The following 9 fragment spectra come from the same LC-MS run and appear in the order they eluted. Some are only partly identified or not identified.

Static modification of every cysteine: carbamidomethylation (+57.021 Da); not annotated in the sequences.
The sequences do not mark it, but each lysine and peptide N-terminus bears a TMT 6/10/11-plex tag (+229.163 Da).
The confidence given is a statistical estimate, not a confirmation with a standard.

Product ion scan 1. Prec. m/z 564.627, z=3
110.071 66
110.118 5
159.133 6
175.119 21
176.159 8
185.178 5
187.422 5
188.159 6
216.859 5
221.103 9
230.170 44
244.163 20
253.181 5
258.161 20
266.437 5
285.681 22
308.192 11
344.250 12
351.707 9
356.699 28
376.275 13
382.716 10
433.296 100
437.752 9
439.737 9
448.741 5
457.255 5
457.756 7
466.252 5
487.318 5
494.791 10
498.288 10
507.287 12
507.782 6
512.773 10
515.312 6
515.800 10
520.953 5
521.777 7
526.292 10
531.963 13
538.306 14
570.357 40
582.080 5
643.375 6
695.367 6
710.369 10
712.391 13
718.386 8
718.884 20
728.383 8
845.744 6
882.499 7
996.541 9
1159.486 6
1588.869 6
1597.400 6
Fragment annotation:
  376.275 y1
  433.296 y2
  570.357 y3
  285.681 y3(2+)
  882.499 y6
  515.312 b2
  258.161 b2(2+)
  643.375 b3
  498.288 b2-NH3
  712.391 b4-H3PO4
  356.699 b4-H3PO4(2+)
  448.741 b6-H3PO4(2+)
  512.773 b7-H3PO4(2+)
  487.318 a2
  531.963 precursor-H3PO4(3+)
  110.071 immonium H
  230.170 intact tag
ID: REQS(ph)PSQHGK
Estimated confidence: 99%
Also possible: none close
PTMs: phosphorylation on S4
Molecular formula: C62[13C]8H117N20[15N]2O24P
Residues the ladder does not order: R1-E2, P5-Q7

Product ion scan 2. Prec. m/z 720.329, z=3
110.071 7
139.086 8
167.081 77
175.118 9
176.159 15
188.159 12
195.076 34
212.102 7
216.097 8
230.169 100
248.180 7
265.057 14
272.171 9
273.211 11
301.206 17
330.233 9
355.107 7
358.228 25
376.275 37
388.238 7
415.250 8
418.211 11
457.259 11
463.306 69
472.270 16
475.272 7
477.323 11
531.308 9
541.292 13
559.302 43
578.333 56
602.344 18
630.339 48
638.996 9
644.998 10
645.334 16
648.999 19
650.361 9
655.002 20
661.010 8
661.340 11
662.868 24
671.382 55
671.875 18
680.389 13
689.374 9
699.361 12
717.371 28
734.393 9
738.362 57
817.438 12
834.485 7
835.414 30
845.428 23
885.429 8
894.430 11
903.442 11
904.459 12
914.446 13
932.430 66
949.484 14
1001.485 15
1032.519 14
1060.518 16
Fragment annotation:
  376.275 y1
  463.306 y2
  578.333 y3
  738.362 y4
  835.414 y5
  418.211 y5(2+)
  358.228 b1
  415.250 b2
  472.270 b3
  559.302 b4
  630.339 b5
  717.371 b6
  845.428 b7
  1060.518 b9
  1001.485 y7-H3PO4
  541.292 b4-H2O
  699.361 b6-H2O
  914.446 b8-H2O
  330.233 a1
  531.308 a4
  602.344 a5
  689.374 a6
  817.438 a7
  1032.519 a9
  216.097 int SQ
  265.057 int PS(ph)
  230.169 intact tag
ID: QGGSASQSQPS(ph)PCDSK
Estimated confidence: 90%
Also possible: none close
PTMs: phosphorylation on S11
Molecular formula: C78[13C]8H142N23[15N]2O35PS
Residues the ladder does not order: S8-Q9, P10-S11

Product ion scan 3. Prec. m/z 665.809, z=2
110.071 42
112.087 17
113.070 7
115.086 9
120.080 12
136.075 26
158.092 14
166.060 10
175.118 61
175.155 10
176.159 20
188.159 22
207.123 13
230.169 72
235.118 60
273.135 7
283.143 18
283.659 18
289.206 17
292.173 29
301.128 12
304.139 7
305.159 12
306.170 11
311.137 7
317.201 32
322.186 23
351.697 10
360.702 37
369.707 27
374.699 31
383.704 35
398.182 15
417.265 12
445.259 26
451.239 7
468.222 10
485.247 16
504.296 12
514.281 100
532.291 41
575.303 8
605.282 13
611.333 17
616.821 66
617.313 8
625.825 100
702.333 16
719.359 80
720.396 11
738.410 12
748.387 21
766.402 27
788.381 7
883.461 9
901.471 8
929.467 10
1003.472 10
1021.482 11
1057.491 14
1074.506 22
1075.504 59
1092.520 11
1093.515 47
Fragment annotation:
  175.118 y1
  322.186 y2
  485.247 y3
  719.359 y5
  317.201 b1
  445.259 b2
  158.092 y1-NH3
  305.159 y2-NH3
  468.222 y3-NH3
  605.282 y4-NH3
  702.333 y5-NH3
  788.381 y6-H3PO4
  514.281 b3-H3PO4
  611.333 b4-H3PO4
  748.387 b5-H3PO4
  374.699 b5-H3PO4(2+)
  289.206 a1
  417.265 a2
  616.821 precursor-H3PO4(2+)
  207.123 int PH-CO
  235.118 int PH
  273.135 int HY-CO
  283.143 int YF-CO
  301.128 int HY
  311.137 int YF
  398.182 int PHY
  110.071 immonium H
  112.087 immonium R-NH3
  120.080 immonium F
  136.075 immonium Y
  230.169 intact tag
ID: SQS(ph)PHYFR
Estimated confidence: 99%
Also possible: none close
PTMs: phosphorylation on S3
Molecular formula: C54[13C]4H85N15[15N]O18P
Residues the ladder does not order: P4-H5

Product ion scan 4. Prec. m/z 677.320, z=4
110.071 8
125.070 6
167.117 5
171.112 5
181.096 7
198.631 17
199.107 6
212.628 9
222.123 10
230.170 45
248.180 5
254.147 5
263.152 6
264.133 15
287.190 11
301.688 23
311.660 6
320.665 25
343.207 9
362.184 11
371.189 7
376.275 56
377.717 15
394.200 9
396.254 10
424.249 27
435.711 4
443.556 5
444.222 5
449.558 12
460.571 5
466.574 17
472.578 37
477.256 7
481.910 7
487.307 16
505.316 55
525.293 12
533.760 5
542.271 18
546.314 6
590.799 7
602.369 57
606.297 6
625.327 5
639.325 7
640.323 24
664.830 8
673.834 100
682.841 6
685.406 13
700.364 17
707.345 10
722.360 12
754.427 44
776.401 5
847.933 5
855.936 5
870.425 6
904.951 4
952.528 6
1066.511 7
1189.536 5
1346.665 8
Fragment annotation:
  376.275 y1
  505.316 y2
  602.369 y3
  301.688 y3(2+)
  287.190 b1
  424.249 b2
  212.628 b2(2+)
  525.293 b3
  263.152 b3(2+)
  640.323 b4
  320.665 b4(2+)
  371.189 b5(2+)
  435.711 b6(2+)
  542.271 b8(2+)
  590.799 b9(2+)
  394.200 b9(3+)
  639.325 b10(2+)
  487.307 y2-H2O
  685.406 y4-H3PO4
  343.207 y4-H3PO4(2+)
  254.147 b3-H2O(2+)
  311.660 b4-H2O(2+)
  362.184 b5-H2O(2+)
  1066.511 b8-NH3
  533.760 b8-NH3(2+)
  1346.665 b11-H3PO4
  673.834 b11-H3PO4(2+)
  722.360 b12-H3PO4(2+)
  396.254 a2
  171.112 int PT-CO
  181.096 int PT-H2O
  199.107 int PT
  444.222 int TEGR
  110.071 immonium H
  230.170 intact tag
ID: GHTDTEGRPPS(ph)PPPTST(ph)PEK
Estimated confidence: 95%
Also possible: none close
PTMs: phosphorylation on S11 and phosphorylation on T17
Molecular formula: C104[13C]8H180N28[15N]2O43P2
Residues the ladder does not order: G7-R8, S11-T17

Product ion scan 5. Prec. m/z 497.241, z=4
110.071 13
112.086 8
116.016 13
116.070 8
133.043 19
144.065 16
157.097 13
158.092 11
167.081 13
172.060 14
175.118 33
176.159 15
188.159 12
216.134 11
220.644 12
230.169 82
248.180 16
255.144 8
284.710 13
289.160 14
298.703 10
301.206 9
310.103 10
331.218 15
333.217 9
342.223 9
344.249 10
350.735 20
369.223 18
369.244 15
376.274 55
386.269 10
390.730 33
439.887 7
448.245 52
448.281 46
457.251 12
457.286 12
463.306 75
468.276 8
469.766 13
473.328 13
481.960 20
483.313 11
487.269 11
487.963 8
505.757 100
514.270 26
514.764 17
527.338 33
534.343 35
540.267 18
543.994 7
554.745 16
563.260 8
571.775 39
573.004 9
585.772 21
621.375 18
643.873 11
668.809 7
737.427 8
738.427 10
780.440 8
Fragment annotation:
  376.274 y1
  463.306 y2
  534.343 y3
  621.375 y4
  386.269 b1
  298.703 b3(2+)
  554.745 b7(2+)
  333.217 b4-H3PO4(2+)
  390.730 b5-H3PO4(2+)
  448.245 b6-H3PO4(2+)
  505.757 b7-H3PO4(2+)
  585.772 b8-H3PO4(2+)
  112.086 immonium R-NH3
  133.043 immonium C(cam)
  230.169 intact tag
ID: RPIS(ph)DDDCPSASK
Estimated confidence: 99%
Also possible: none close
PTMs: phosphorylation on S4
Molecular formula: C73[13C]8H135N20[15N]2O31PS
Residues the ladder does not order: P2-I3, S4-D7, C8-P9

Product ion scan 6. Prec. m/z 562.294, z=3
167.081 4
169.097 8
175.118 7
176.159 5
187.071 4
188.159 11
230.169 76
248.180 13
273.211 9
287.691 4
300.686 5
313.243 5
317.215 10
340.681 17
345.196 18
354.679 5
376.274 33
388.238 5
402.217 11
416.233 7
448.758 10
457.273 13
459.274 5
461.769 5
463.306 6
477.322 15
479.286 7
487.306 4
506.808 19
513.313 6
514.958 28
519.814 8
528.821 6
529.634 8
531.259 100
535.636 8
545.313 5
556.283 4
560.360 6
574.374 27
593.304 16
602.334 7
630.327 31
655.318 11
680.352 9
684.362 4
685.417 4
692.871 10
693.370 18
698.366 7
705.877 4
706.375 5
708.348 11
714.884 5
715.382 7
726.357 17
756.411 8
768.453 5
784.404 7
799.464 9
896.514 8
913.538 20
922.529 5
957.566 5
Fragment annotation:
  376.274 y1
  317.215 y3(2+)
  345.196 b1
  416.233 b2
  531.259 b3
  630.327 b4
  784.404 b6
  957.566 y7-H3PO4
  479.286 y7-H3PO4(2+)
  528.821 y8-H3PO4(2+)
  388.238 a2
  602.334 a4
  756.411 a6
  529.634 precursor-H3PO4(3+)
  556.283 precursor-H2O(3+)
  230.169 intact tag
ID: DADVPGTS(ph)TRK
Estimated confidence: 70%
Also possible: DADVPGTST(ph)RK (15%); DADVPGT(ph)STRK (10%)

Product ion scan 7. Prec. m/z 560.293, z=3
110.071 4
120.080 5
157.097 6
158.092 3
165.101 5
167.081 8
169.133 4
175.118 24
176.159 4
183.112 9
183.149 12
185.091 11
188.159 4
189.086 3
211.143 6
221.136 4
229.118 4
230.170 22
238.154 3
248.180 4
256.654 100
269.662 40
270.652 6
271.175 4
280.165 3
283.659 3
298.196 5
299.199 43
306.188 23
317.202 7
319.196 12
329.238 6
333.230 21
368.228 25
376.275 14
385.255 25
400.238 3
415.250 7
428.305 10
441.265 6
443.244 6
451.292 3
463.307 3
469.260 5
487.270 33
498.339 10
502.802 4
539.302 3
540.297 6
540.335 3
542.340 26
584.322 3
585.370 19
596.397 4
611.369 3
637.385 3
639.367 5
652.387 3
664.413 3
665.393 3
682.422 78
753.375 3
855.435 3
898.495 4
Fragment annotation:
  175.118 y1
  385.255 y3
  498.339 y4
  585.370 y5
  682.422 y6
  898.495 y8
  317.202 b1
  158.092 y1-NH3
  271.175 y2-NH3
  368.228 y3-NH3
  664.413 y6-H2O
  665.393 y6-NH3
  539.302 y10-NH3(2+)
  400.238 b2-H2O
  487.270 b3-H3PO4
  584.322 b4-H3PO4
  230.170 intact tag
ID: STS(ph)PVTDPSIPIR
Estimated confidence: 80%
Also possible: ST(ph)SPVTDPSIPIR (15%)

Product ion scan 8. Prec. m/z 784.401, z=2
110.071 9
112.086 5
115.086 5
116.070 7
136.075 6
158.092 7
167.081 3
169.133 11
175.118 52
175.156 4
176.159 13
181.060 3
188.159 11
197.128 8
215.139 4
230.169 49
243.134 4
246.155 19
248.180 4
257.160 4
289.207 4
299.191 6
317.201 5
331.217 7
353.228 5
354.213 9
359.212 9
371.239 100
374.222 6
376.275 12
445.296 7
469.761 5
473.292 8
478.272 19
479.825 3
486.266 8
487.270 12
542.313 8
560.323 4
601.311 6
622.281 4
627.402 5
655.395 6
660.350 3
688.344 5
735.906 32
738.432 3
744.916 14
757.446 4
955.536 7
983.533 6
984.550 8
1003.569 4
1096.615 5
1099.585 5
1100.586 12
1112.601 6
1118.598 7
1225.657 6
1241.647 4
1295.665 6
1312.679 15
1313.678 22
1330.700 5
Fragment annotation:
  175.118 y1
  371.239 y3
  486.266 y4
  317.201 b1
  374.222 b2
  473.292 b3
  560.323 b4
  158.092 y1-NH3
  257.160 y2-NH3
  353.228 y3-H2O
  354.213 y3-NH3
  542.313 b4-H2O
  655.395 b5-H2O
  984.550 b8-H3PO4
  1099.585 b9-H3PO4
  289.207 a1
  445.296 a3
  112.086 immonium R-NH3
  230.169 intact tag
ID: SGVSIT(ph)IDDPVR
Estimated confidence: 55%
Also possible: SGVS(ph)ITIDDPVR (40%)

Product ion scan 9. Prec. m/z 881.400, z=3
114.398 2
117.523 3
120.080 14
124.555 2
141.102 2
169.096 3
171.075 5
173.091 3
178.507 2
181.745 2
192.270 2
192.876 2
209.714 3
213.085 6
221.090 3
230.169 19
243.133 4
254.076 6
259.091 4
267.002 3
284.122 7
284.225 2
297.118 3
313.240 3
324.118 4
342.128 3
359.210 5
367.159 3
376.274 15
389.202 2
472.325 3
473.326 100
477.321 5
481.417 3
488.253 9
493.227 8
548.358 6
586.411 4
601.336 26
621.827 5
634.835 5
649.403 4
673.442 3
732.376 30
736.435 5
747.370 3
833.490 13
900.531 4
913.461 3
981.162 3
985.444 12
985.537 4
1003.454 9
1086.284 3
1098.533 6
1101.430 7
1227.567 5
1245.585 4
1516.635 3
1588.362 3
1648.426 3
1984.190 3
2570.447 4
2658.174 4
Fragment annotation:
  376.274 y1
  473.326 y2
  586.411 y3
  673.442 y4
  359.210 b1
  488.253 b2
  601.336 b3
  732.376 b4
  1101.430 b7
  900.531 y7-H3PO4
  1003.454 b7-H3PO4
  1245.585 b9-H3PO4
  173.091 int TA
  243.133 int EL
  259.091 int EE
  230.169 intact tag
ID: EELMS(ph)SDLEETAGS(ph)TSIPK
Estimated confidence: 35%
Also possible: EELMSS(ph)DLEETAGS(ph)TSIPK (30%); EELMS(ph)SDLEETAGST(ph)SIPK (15%); EELMSS(ph)DLEETAGST(ph)SIPK (15%)

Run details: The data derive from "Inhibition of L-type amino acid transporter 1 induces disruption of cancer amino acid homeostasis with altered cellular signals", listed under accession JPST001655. Sample: Homo sapiens. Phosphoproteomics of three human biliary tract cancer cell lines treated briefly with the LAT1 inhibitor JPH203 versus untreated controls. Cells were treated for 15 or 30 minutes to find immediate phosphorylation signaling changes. The sample: material: biliary tract cancer cells; strain: KKU-055; time: 30 min; extract: Fe(III)-IMAC phosphopeptide enrichment. Protein digestion was performed with trypsin. Source instrument: Q Exactive.